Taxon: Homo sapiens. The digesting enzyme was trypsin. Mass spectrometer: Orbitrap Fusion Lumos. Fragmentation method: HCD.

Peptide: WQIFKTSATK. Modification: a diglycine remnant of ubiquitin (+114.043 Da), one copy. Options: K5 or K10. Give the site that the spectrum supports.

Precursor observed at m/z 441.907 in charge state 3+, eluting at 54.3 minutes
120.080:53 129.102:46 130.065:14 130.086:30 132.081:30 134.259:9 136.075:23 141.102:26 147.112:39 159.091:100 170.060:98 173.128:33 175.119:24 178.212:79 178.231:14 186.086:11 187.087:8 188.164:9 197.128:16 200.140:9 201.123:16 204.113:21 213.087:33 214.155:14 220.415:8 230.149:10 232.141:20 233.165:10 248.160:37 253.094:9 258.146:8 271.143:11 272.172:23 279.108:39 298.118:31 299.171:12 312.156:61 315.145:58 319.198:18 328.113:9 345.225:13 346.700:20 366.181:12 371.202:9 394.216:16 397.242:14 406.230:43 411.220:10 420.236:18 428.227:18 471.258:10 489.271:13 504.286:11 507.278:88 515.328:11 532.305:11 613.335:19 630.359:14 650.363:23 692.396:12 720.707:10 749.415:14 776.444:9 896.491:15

Assigned site K5: WQIFK[+114.0429]TSATK. Fits K5, not K10: y1 at 147.112, y4 at 406.230 and y5 at 507.278.

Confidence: 99%
Fragment matches: 120.080 = Imm-F; 129.102 = y1-H2O; 130.086 = y1-NH3; 147.112 = y1; 159.091 = Imm-W; 230.149 = y2-H2O; 248.160 = y2; 298.118 = b2-NH3; 315.145 = b2; 319.198 = y3; 406.230 = y4; 428.227 = b3; 489.271 = y5-H2O; 507.278 = y5; 749.415 = y6; 896.491 = y7